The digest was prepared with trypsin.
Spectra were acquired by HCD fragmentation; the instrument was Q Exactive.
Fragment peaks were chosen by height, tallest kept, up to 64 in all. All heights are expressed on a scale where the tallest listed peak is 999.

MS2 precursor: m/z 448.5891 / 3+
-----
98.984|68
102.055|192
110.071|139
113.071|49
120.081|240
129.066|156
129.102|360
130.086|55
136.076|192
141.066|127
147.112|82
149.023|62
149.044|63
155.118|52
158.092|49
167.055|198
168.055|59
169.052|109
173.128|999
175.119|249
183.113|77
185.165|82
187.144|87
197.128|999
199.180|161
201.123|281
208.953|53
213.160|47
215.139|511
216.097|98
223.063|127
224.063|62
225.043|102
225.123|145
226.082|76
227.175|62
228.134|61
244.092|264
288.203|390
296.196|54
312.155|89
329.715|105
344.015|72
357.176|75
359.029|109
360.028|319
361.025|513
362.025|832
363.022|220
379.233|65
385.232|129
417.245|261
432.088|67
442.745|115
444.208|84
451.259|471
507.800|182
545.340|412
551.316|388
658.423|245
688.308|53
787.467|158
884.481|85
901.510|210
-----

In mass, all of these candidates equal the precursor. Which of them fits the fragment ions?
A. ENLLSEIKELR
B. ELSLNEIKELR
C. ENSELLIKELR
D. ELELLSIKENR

Candidate B, ELSLNEIKELR. How many b and y ions match? 9 for A, 11 for B, 7 for C and 2 for D.

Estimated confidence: 99%
Assigned peaks:
215.139	a2
451.259	y7++
545.340	y4
288.203	y2
551.316	y9++
417.245	y3
175.119	y1
658.423	y5
901.510	y7
102.055	a1
507.800	y8++
787.467	y6
225.123	b2-H2O
385.232	y6-H2O++
442.745	y7-NH3++
329.715	y5++
312.155	b3-H2O
884.481	y7-NH3
444.208	SLNE internal
357.176	LNE internal
158.092	y1-NH3